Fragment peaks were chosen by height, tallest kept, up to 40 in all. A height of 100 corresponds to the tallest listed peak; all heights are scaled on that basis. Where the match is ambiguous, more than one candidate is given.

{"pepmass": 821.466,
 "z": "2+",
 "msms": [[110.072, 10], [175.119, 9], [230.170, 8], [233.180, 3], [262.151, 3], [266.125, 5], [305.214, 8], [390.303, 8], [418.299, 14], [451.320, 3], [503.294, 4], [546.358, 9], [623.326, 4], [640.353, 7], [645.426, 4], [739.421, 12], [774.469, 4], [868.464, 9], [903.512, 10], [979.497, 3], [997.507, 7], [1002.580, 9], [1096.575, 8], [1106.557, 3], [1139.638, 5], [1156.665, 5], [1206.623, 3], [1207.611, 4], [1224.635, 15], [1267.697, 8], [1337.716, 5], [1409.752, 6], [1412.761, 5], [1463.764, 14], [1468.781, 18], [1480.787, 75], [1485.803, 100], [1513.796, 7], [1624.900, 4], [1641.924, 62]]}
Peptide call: [TMTpro]-LQVEEVHQLSR
Match confidence: 0.99
Modifications: a TMTpro tag on the N-terminus
Matched intensity: 48%
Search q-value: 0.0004
Species: Homo sapiens
Fragment matches:
1641.924 → prec
1224.635 → y10
418.299 → b1
739.421 → y6
903.512 → b5
110.072 → Imm-H
868.464 → y7
1002.580 → b6
546.358 → b2
175.119 → y1
1267.697 → b8
1096.575 → y9
390.303 → a1
305.214 → cleaved tag
640.353 → y5
997.507 → y8
1139.638 → b7
1207.611 → y10-NH3
503.294 → y4
774.469 → b4
645.426 → b3
623.326 → y5-NH3
1206.623 → y10-H2O
979.497 → y8-H2O
262.151 → y2

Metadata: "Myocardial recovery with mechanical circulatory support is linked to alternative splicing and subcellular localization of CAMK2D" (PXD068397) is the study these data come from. The specimen is from Homo sapiens. The enzyme used for digestion was trypsin. Instrument: Q Exactive HF-X. These are deconvoluted peaks, so an ion of higher charge, the precursor included, can appear at its 1+ m/z.